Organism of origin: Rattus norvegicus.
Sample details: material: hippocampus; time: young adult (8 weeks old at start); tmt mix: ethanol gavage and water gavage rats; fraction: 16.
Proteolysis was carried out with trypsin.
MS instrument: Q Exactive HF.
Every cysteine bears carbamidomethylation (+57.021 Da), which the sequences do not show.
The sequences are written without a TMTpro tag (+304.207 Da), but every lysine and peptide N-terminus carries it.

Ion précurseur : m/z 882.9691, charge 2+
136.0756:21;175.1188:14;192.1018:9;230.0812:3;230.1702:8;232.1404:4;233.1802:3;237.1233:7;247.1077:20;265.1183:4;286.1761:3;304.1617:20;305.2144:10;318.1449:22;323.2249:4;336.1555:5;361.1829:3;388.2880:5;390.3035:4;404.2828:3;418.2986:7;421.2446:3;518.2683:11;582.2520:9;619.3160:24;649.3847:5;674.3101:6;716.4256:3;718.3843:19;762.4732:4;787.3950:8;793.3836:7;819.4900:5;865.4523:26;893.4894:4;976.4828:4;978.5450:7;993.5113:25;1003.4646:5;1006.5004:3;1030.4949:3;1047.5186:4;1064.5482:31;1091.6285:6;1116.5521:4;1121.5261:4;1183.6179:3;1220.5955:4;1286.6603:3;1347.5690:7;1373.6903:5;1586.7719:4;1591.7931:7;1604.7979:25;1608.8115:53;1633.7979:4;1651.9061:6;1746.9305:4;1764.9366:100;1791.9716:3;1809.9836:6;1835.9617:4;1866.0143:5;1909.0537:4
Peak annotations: y1 +R (175.1188), y2 +G (232.1404), y3 +E (361.1829), y6 +PSE (674.3101), y7 +L (787.3950), y9 +SE (1003.4646), y10 +I (1116.5521), y12 +GL (1286.6603), y13 +S (1373.6903), b4 (649.3847), b5 +I (762.4732), b7 +SE (978.5450), b8 +L (1091.6285), precursor (1764.9366), intact tag (305.2144)
Top hit: SSGLISELPSEEGR
Confidence in the match: 0.90
PTMs: only the fixed ones
Molecular formula: C68[13C]7H126N18[15N]2O28
Precursor error: +0.6 ppm
Explained intensity: 28%
Bonds covered: 9 of 13
Observed mass: 1763.924 Da
Stretches of unproven order: G3-L4, S6-E7, P9-E11